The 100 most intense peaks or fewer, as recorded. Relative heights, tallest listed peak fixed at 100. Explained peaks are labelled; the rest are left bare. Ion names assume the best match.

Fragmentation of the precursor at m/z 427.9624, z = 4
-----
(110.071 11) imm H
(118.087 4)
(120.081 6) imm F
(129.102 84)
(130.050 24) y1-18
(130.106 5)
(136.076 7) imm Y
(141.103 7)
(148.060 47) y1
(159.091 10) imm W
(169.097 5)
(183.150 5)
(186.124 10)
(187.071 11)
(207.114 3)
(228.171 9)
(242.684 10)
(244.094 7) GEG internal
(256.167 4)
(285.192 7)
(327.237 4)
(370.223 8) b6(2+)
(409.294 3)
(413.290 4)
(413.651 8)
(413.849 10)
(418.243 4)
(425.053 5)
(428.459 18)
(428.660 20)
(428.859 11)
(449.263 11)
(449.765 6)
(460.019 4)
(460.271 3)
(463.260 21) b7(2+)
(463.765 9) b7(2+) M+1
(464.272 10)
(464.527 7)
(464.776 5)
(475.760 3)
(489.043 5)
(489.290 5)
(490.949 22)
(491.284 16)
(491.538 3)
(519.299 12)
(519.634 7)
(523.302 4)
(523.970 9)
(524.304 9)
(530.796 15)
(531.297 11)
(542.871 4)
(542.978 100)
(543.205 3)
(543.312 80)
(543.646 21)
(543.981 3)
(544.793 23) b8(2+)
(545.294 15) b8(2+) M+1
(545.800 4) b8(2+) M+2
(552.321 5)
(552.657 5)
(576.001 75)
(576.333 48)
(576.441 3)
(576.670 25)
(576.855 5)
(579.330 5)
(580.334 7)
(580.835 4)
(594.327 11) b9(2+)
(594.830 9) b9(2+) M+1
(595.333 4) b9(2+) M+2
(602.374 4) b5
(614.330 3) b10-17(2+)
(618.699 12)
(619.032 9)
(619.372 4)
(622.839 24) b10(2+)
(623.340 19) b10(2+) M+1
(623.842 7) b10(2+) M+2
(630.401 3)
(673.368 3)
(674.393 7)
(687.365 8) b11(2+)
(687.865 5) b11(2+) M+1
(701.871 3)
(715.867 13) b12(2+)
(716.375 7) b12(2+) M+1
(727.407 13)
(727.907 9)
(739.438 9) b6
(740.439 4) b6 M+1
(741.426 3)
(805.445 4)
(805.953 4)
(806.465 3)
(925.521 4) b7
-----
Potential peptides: {"KRAFVHWYVGEGME": "99%"}
Modified residues: none
Precursor error: +0.8 ppm
Matched intensity: 27%
Residues the ladder does not order: K1-V5

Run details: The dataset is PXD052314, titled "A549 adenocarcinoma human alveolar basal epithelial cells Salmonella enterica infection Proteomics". The study's record names Escherichia coli and Homo sapiens. Which protease was used? None; the peptides were measured undigested. These are HCD spectra acquired on Orbitrap Exploris 480.